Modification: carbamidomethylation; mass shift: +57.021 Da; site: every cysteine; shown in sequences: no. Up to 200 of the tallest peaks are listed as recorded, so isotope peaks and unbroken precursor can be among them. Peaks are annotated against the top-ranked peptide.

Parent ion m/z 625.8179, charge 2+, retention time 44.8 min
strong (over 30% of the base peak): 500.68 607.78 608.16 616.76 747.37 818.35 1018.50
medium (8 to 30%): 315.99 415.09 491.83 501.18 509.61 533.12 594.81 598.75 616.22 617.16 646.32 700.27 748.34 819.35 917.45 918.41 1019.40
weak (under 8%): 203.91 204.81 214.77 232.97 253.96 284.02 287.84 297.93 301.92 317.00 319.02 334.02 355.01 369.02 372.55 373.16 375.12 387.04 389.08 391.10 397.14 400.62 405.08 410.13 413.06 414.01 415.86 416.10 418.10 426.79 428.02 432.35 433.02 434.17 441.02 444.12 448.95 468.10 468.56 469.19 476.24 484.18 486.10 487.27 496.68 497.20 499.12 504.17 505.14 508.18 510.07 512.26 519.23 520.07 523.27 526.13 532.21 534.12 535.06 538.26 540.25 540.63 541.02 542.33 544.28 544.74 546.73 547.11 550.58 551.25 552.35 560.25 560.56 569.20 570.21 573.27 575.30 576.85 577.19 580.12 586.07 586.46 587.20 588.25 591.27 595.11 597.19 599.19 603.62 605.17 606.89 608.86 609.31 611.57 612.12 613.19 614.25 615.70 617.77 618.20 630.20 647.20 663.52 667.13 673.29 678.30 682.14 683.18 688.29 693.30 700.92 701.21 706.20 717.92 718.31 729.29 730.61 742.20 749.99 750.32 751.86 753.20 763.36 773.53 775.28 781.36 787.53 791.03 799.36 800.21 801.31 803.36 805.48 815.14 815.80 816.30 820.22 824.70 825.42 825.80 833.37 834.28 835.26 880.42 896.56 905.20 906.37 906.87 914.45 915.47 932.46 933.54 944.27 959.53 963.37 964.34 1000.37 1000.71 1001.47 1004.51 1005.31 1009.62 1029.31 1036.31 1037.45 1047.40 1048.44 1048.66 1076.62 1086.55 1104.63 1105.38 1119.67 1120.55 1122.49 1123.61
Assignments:
y4 418.10
y5 +D 533.12
y6 +I 646.32
y7 +T 747.37
y8 +A 818.35
y9 +V 917.45
y10 +T 1018.50
y10(2+) 509.61
b2 +MT 232.97
b3 +T 334.02
b5 +VA 504.17
b6 +T 605.17
b7 +I 718.31
b8 +D 833.37
b10 +VD 1047.40
y10-17 1001.47
b3-18 315.99
b4-18 415.09
b5-18 486.10
b7-18 700.27
b9-18 914.45
b11-18 1086.55
a5 476.24
parent-18(2+) 616.76
b5-18 13C 487.27
y5 13C 534.12
y6 13C 647.20
y7 13C 748.34
y8 13C 819.35
b9-18 13C 915.47
y9 13C 918.41
y10 13C 1019.40
b10 13C 1048.44
Suggested sequence: MTTVATIDVDGK 99%
Modifications: none | Error: -0.9 ppm | Share of listed intensity explained: 40% | Observed mass: 1249.621 Da

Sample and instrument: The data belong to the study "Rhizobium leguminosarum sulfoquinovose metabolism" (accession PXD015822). The sample was sourced from Rhizobium cf. leguminosarum. The sample: material: whole cell lysate; treatment: sulfoquinovose. Digestion: trypsin. Instrument used: LTQ Orbitrap Elite. Fragmentation used: CID. Fragment tolerance: 0.5 m/z.